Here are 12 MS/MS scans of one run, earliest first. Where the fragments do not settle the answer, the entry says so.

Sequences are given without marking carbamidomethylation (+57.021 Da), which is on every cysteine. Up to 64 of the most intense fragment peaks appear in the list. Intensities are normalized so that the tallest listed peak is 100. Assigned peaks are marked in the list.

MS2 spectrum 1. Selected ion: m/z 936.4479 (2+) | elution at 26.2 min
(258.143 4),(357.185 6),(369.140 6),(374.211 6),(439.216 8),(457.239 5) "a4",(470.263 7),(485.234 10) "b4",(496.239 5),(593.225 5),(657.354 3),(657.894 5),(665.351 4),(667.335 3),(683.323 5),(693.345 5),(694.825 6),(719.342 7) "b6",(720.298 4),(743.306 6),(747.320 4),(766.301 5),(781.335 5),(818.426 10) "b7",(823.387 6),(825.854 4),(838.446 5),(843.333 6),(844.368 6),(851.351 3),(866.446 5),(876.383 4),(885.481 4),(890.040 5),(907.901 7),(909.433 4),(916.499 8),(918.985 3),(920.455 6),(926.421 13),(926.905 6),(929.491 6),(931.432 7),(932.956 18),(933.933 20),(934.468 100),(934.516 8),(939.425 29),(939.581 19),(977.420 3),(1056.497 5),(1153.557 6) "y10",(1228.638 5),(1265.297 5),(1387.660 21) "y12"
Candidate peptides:
* VQEQPHVEQESAFSTR: 45%
Precursor neutral mass: 1870.881 Da

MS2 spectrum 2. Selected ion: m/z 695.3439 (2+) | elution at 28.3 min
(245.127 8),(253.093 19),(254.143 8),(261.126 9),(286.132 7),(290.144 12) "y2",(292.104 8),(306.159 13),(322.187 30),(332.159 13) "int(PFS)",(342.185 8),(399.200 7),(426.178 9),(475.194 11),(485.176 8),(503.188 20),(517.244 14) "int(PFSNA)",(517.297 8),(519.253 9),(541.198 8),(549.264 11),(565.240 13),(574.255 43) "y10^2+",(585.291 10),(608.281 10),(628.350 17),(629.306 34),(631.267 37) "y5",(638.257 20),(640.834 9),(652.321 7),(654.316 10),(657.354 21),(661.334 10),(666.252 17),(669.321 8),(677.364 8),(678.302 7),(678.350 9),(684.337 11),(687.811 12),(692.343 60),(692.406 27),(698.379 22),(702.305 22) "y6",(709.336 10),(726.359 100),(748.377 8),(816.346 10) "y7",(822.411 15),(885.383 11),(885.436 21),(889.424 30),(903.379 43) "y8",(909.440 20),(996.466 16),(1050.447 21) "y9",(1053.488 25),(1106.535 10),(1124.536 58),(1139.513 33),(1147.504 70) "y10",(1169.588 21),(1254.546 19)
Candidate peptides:
* KLPFSNAPEDDR at M+1: 99%
Theoretical neutral mass: 1387.6732 Da
Precursor neutral mass: 1388.673 Da (M+1 peak)
Residues whose order the peaks leave open: K1-L2, P8-D10, D11-R12

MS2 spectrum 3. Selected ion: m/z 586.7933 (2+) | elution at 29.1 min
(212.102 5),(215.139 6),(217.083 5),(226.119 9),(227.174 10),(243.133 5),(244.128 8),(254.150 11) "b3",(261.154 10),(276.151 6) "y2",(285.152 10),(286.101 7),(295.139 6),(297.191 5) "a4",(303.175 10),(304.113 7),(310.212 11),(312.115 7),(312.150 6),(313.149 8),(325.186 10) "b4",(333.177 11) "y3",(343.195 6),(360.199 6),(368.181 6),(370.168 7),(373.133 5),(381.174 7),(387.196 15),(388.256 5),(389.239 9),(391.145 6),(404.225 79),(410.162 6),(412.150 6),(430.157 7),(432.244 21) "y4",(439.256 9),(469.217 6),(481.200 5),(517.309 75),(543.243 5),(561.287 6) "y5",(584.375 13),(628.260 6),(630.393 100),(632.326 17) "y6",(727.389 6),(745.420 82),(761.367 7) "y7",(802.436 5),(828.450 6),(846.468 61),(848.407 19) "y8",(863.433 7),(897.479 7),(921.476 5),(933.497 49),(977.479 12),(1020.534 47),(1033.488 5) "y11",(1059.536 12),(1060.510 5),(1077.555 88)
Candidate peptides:
* [+26.0157]-IGGASEAEVGEK: 35%
Precursor neutral mass: 1171.572 Da

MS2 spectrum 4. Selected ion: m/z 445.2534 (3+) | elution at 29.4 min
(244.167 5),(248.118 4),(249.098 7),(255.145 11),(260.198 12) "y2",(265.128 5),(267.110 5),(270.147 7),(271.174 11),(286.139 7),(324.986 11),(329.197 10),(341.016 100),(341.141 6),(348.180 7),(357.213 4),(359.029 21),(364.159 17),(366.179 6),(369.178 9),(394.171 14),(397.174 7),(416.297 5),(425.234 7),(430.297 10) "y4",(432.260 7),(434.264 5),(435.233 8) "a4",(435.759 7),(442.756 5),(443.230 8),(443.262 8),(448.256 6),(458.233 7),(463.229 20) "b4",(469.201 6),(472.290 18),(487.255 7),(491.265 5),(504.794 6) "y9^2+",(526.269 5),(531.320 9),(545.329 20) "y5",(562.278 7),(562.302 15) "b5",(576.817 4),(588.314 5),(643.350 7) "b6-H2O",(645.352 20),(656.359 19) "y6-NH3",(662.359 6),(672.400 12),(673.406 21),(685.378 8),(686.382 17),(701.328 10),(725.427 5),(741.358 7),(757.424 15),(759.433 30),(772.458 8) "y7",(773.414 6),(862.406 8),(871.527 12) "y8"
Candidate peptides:
* VPEHVVQN[+0.9840]GIIK: 98%
Theoretical neutral mass: 1332.7402 Da
Mass error: -1.3 ppm
Precursor neutral mass: 1332.738 Da
Residues whose order the peaks leave open: V1-E3, V6-Q7, G9-I10, I11-K12

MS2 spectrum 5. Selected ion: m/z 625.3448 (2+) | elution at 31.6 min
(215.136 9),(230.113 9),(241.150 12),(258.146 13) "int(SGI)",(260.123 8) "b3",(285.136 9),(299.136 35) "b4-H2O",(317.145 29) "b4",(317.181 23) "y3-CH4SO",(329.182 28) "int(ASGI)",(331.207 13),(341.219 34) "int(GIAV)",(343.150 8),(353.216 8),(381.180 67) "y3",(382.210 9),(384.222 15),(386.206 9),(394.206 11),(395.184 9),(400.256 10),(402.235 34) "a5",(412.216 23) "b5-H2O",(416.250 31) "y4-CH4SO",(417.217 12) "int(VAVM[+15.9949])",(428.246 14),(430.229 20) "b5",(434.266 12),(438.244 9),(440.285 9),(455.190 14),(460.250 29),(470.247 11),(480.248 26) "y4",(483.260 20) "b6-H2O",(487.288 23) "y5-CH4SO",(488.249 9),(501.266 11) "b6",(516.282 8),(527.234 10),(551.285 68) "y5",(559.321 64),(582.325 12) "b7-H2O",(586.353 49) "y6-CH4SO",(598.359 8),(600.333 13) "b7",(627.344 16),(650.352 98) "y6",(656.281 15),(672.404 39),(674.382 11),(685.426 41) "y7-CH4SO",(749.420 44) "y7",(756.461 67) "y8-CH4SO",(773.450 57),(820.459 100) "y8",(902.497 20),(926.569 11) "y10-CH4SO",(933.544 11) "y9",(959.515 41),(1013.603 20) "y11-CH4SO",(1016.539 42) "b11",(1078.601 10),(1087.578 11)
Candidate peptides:
* TASGIAVVAVM[+15.9949]SK: 99%
Theoretical neutral mass: 1248.6748 Da
Mass error: +0.2 ppm
Precursor neutral mass: 1248.675 Da
Residues whose order the peaks leave open: T1-S3, S12-K13

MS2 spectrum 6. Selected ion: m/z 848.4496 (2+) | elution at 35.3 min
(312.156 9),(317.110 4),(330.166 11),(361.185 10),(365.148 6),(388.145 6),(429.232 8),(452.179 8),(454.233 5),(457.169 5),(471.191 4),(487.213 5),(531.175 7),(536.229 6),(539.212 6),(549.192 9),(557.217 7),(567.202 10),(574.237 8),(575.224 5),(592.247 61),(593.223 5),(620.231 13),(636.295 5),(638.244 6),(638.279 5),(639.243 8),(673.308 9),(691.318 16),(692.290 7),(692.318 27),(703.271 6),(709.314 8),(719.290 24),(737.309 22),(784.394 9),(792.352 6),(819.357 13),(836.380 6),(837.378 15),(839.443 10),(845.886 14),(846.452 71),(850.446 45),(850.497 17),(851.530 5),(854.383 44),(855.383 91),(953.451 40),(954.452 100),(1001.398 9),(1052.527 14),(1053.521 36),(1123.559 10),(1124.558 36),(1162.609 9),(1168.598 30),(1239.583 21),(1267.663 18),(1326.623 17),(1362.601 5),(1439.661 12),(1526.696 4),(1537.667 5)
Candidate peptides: no peptide assigned
Precursor neutral mass: 1694.885 Da

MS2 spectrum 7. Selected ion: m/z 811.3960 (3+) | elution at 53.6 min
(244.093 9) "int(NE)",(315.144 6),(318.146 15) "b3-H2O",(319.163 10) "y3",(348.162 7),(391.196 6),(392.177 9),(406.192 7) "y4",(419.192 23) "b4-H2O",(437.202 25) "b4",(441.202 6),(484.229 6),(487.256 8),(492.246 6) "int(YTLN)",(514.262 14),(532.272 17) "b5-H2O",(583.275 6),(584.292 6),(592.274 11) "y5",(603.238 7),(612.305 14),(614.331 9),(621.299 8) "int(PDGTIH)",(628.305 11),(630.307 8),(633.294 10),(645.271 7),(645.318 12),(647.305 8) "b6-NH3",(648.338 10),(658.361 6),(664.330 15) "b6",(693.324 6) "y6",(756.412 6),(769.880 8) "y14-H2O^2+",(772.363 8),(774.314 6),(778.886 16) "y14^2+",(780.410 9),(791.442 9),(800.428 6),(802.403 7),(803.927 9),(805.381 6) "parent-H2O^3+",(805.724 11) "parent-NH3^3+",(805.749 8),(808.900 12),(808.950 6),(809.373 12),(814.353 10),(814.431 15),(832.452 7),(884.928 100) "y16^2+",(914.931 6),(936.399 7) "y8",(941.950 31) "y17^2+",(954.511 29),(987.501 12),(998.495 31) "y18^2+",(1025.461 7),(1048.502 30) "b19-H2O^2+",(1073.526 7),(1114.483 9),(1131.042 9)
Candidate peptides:
* ATYTLNPDGTIHVLNETWSN[+0.9840]GK: 85%
Theoretical neutral mass: 2431.1656 Da
Mass error: +0.2 ppm
Precursor neutral mass: 2431.166 Da
Residues whose order the peaks leave open: A1-T4, P7-D8, G9-L14, N15-E16, N20-K22

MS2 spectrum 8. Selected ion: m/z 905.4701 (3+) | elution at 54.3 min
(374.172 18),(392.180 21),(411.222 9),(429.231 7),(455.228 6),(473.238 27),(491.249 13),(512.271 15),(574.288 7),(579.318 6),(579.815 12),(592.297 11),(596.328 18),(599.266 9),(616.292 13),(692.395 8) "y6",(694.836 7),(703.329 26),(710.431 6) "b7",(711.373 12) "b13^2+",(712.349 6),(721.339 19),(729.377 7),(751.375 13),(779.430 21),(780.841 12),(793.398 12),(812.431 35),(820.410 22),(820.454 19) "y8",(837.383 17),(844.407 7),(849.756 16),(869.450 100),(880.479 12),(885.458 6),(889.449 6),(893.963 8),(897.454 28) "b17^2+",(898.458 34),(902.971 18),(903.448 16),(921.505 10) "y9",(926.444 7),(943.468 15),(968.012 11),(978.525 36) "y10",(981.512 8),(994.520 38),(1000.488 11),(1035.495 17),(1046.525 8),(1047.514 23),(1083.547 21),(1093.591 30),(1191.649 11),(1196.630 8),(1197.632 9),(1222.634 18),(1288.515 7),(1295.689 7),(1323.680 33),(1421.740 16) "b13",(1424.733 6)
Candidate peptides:
* GAVIVNRPDELQESDIGTGAGLFEVK: 60%
Precursor neutral mass: 2713.388 Da

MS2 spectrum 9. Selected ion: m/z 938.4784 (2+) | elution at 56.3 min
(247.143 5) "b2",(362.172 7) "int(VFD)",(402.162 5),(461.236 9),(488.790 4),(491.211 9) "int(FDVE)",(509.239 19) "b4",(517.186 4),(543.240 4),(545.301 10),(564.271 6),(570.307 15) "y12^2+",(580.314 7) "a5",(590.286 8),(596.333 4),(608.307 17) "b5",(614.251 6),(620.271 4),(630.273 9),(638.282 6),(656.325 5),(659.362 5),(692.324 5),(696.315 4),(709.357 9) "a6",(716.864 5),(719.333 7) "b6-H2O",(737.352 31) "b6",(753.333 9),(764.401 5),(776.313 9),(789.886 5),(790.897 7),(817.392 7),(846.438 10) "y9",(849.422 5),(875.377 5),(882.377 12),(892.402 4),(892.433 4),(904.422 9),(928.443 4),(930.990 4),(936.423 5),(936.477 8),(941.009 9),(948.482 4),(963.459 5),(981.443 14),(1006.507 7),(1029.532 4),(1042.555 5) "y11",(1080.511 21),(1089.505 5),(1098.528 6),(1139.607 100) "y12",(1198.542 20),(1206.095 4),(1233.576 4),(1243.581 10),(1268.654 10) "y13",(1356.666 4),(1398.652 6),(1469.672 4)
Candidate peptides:
* FVFDVEPPVGEATVGGQK: 90%
Theoretical neutral mass: 1874.9414 Da
Mass error: +0.4 ppm
Precursor neutral mass: 1874.942 Da
Peptide ends: one end was not made by the enzyme
Residues whose order the peaks leave open: F1-V2, F3-D4, P8-V9, G10-K18

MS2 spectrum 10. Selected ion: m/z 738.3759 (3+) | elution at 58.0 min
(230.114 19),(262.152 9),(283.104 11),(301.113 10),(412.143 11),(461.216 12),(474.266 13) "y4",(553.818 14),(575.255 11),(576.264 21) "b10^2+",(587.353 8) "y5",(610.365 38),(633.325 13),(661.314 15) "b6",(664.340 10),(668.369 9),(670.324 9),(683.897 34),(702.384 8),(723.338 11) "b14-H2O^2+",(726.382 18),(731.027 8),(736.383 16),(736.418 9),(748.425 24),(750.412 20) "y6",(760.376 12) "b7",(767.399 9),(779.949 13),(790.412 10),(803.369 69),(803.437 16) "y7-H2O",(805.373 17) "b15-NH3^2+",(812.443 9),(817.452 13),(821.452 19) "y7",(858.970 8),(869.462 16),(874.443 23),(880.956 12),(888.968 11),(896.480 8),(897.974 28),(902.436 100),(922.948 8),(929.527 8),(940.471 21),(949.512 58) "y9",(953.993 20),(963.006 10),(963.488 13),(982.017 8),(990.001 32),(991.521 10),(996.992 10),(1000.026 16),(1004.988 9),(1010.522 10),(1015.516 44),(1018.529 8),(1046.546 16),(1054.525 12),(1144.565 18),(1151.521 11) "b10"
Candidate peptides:
* HFGVGYVYNNLGAAYLELGR: 90%
Theoretical neutral mass: 2212.1065 Da
Mass error: -0.3 ppm
Precursor neutral mass: 2212.106 Da
Residues whose order the peaks leave open: H1-Y6, Y8-N10, G12-A13, E17-R20

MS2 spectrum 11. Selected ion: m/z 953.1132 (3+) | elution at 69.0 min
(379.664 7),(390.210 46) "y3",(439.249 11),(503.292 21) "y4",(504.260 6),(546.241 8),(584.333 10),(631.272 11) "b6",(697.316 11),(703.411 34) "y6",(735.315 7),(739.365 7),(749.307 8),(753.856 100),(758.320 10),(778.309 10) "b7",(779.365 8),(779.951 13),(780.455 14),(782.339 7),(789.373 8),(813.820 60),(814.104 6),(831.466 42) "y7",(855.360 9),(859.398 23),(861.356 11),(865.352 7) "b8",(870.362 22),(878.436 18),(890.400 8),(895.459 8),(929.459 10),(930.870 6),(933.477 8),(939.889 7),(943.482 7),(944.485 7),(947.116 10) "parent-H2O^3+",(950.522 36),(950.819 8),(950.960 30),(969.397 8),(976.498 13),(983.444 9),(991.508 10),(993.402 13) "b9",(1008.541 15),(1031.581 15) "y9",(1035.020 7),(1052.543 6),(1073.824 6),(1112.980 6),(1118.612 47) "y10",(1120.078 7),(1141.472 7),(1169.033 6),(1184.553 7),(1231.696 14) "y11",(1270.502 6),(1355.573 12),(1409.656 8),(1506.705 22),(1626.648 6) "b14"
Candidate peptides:
* PAFDAEM[+15.9949]SQFENNEISSIQSLISQR: 90%
Theoretical neutral mass: 2856.3236 Da
Mass error: -2.0 ppm
Precursor neutral mass: 2856.318 Da
Residues whose order the peaks leave open: P1-E6, F10-E14, S17-I18, S20-L21, S23-R25

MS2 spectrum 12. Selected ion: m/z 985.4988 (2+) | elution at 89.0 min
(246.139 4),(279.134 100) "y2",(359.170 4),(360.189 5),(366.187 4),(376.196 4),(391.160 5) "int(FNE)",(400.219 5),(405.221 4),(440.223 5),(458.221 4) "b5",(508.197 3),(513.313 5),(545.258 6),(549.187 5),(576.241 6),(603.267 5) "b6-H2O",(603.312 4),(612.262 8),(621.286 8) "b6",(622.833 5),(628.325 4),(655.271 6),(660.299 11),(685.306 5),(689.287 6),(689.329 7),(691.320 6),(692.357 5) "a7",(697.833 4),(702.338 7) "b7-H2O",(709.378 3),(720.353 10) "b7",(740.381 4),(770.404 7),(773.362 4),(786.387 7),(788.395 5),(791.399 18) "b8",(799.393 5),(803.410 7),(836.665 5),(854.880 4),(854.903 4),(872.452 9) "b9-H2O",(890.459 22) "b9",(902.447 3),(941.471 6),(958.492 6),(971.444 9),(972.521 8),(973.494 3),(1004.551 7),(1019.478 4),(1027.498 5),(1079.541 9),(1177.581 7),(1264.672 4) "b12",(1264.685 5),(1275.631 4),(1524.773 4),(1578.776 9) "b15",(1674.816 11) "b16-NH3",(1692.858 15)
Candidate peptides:
* SLADAYVAVLNFNEALPY: 90%
Theoretical neutral mass: 1968.9833 Da
Mass error: -0.1 ppm
Precursor neutral mass: 1968.983 Da
Peptide ends: one end was not made by the enzyme
Residues whose order the peaks leave open: S1-A5, L10-F12, N13-A15, P17-Y18

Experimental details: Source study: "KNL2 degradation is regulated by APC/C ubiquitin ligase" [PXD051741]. The sample material stems from Arabidopsis thaliana. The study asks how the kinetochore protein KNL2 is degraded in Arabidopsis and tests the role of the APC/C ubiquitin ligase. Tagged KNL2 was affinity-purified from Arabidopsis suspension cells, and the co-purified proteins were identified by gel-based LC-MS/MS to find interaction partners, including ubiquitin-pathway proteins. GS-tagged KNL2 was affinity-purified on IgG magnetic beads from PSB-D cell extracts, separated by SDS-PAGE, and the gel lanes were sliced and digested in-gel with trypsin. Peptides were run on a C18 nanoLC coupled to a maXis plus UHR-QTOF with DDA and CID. The sample: extract: IgG bead affinity purification, in-gel tryptic digest. Peptides were produced with trypsin as the protease. Spectrometer: maXis.